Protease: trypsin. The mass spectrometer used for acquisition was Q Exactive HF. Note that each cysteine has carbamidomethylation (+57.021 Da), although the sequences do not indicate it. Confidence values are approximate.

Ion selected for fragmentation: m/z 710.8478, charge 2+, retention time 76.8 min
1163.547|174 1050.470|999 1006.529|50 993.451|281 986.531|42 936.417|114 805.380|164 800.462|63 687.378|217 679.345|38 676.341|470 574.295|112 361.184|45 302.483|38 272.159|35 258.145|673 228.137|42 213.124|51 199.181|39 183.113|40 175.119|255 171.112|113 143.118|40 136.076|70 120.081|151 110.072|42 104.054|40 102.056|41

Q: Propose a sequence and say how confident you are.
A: SGLLGGMEPFAGER
Reliability: 99%
Could also be: none in contention

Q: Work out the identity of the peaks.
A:
  102.056 imm E
  104.054 imm M
  120.081 imm F
  143.118 int(GL-28)
  171.112 int(GL)
  175.119 y1
  258.145 b3
  361.184 y3
  676.341 y6
  805.380 y7
  936.417 y8
  993.451 y9
  1050.470 y10
  1163.547 y11